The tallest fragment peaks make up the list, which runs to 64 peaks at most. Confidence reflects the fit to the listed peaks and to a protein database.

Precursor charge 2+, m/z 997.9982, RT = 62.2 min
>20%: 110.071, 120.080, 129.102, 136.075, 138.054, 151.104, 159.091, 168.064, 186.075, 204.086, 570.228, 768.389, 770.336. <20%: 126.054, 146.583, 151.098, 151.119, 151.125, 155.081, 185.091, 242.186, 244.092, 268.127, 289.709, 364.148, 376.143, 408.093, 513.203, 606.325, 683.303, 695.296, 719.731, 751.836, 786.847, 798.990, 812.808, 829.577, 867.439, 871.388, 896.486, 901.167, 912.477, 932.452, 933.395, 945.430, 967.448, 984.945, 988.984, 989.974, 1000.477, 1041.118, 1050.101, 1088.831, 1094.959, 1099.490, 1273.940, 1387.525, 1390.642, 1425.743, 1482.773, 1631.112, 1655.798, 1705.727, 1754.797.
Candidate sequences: {"LKTDFYKDLTSLGHNEN": "confident"}
Mods: none
Formula: C88H135N23O30
Theoretical neutral mass: 1993.9745 Da
Error: +3.7 ppm
Intensity explained: 34%
Backbone bonds with an ion: 11 of 16
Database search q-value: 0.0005
Organism: Homo sapiens
Precursor neutral mass: 1993.982 Da
Annotation:
immonium H	110.071
immonium F	120.080
immonium Y	136.075
b2	242.186
y2-H2O	244.092
internal TDF	364.148
y3	376.143
y4	513.203
y5	570.228
y6	683.303
b6	768.389
y7	770.336
b15++	867.439
y8	871.388
b7	896.486
y16-H2O++	932.452
y9-NH3	967.448
precursor-H2O++	988.984
y10	1099.490
y12	1390.642
b12	1425.743
b13	1482.773

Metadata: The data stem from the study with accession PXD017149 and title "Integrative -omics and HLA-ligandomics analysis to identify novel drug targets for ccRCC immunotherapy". Species sampled: Homo sapiens. Experimental condition: material: tumor tissue; clinical group: clear cell renal cell carcinoma; extract: HLA class II peptides (Tü39 and L243 immunoprecipitation). Peptides analyzed as is, no protease digest. The measurements used LTQ Orbitrap as the mass spectrometer and HCD for fragmentation.